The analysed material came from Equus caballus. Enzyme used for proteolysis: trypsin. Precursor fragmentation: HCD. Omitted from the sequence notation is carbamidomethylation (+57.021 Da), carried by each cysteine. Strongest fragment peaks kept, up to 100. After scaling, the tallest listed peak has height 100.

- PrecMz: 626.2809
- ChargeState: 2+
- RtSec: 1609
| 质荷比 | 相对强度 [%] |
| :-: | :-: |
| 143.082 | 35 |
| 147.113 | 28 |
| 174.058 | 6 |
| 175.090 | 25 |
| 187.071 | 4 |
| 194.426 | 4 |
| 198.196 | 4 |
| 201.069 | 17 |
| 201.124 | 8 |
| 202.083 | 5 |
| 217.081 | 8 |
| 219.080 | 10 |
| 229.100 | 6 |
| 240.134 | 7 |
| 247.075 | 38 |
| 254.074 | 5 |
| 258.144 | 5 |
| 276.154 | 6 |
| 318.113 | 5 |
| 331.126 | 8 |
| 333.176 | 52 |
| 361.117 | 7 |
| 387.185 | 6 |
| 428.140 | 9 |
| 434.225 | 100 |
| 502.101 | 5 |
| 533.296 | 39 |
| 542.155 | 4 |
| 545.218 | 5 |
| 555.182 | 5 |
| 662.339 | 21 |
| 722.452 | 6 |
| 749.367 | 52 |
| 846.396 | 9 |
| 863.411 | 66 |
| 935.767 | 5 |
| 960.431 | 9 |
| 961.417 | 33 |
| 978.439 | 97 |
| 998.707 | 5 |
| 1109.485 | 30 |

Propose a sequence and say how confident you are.
AAMDNSEVTGEK
Estimated confidence: 99%

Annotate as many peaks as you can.
143.08: b2
147.11: y1
187.07: int. GE
201.12: int. VT
202.08: int. NS
217.08: int. SE
219.08: int. MD-CO
247.08: int. MD
258.14: y2-H2O
276.15: y2
318.11: int. AMD
331.13: int. NSE
333.18: y3
361.12: int. MDN
387.19: int. EVTG
434.23: y4
533.30: y5
662.34: y6
749.37: y7
846.40: y8-NH3
863.41: y8
960.43: y9-H2O
961.42: y9-NH3
978.44: y9
1109.49: y10

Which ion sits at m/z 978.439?
You are looking at y9 at m/z 978.439, which corresponds to the last 9 residues (DNSEVTGEK), charge 1+.

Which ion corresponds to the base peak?
The peak at m/z 434.225 comes from y4, that is, the last 4 residues (TGEK), charge 1+.

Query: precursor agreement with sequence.
Expected m/z 626.2797; deviation +1.9 ppm.